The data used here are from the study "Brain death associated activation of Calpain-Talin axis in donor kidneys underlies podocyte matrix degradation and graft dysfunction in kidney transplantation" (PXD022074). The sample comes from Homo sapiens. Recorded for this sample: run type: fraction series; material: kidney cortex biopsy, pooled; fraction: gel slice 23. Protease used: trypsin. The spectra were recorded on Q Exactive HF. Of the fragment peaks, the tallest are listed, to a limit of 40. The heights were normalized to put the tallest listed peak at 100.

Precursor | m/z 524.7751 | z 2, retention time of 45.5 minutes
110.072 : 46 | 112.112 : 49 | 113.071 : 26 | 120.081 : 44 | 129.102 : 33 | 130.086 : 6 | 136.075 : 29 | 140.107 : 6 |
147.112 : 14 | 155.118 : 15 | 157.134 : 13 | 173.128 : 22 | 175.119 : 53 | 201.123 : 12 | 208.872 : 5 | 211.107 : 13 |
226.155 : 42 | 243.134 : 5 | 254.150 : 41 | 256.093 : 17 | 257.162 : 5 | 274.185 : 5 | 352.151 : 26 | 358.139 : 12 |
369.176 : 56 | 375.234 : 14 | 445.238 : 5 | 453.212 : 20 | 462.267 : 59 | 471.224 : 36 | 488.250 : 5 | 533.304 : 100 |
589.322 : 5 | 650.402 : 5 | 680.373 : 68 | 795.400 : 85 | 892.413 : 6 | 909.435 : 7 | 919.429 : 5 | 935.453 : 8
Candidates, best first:
  (+26.02)-LNDFASTVR (confidence 90%)
Mods: an acetaldehyde adduct on the N-terminus
Theoretical neutral mass: 1047.5349 Da
Bond coverage: 8 of 8
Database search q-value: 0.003
Precursor neutral mass: 1047.536 Da
Annotation:
110.072 : 46 "none" | 112.112 : 49 "a1" | 113.071 : 26 "none" | 120.081 : 44 "immonium F" | 129.102 : 33 "none" | 130.086 : 6 "none" | 136.075 : 29 "none" | 140.107 : 6 "b1" |
147.112 : 14 "none" | 155.118 : 15 "none" | 157.134 : 13 "none" | 173.128 : 22 "internal TV-CO" | 175.119 : 53 "y1" | 201.123 : 12 "internal TV" | 208.872 : 5 "none" | 211.107 : 13 "none" |
226.155 : 42 "a2" | 243.134 : 5 "none" | 254.150 : 41 "b2" | 256.093 : 17 "none" | 257.162 : 5 "y2-NH3" | 274.185 : 5 "y2" | 352.151 : 26 "b3-NH3" | 358.139 : 12 "none" |
369.176 : 56 "b3" | 375.234 : 14 "y3" | 445.238 : 5 "y4-NH3" | 453.212 : 20 "none" | 462.267 : 59 "y4" | 471.224 : 36 "none" | 488.250 : 5 "none" | 533.304 : 100 "y5" |
589.322 : 5 "none" | 650.402 : 5 "none" | 680.373 : 68 "y6" | 795.400 : 85 "y7" | 892.413 : 6 "y8-NH3" | 909.435 : 7 "y8" | 919.429 : 5 "none" | 935.453 : 8 "none"